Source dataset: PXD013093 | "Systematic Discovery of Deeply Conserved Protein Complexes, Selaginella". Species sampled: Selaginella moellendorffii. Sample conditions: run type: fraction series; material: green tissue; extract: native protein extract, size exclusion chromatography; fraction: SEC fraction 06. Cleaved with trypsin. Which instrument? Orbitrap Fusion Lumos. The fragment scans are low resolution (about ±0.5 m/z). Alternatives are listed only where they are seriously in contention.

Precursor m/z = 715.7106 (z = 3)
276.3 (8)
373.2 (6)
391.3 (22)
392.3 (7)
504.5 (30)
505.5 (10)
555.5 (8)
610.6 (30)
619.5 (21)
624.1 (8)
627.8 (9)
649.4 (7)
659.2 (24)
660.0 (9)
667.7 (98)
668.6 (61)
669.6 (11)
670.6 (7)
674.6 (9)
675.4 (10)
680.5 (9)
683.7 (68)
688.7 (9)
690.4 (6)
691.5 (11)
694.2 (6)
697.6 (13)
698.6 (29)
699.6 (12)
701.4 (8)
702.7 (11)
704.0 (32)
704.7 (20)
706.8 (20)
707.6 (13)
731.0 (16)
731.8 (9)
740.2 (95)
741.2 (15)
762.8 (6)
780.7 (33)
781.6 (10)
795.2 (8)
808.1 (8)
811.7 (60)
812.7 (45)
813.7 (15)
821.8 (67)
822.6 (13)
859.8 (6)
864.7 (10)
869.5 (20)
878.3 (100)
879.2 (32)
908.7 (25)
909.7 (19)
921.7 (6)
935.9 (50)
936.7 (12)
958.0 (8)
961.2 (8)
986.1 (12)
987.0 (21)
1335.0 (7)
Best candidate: DRPDLTLPESLQLYLDTR (confident, 99%)
Modifications: none
Chemical formula: C94H153N25O32
Calculated monoisotopic mass: 2144.1113 Da
Error: -0.6 ppm
Explained intensity: 60%
Bond coverage: 8 of 17
Precursor neutral mass: 2144.110 Da
Order taken from the database: D1-T6, P8-Q12
Fragment matches:
878.3: b15++
667.7: y5+ or y11++
740.2: b13++
683.7: b12++
821.8: b14++
811.7: b7+
935.9: b16++
780.7: y6+
610.6: b11-H2O++ or y10-H2O++
504.5: y4+
698.6: b6+
908.7: y7+ or b8+
659.2: y11-H2O++
391.3: y3+
619.5: y10++ or b11++
699.6: b6+ isotope
986.1: b17++
781.6: y6+ isotope
505.5: y4+ isotope
674.6: b12-H2O++
680.5: b6-H2O+
276.3: y2+
1335.0: y11+
392.3: y3+ isotope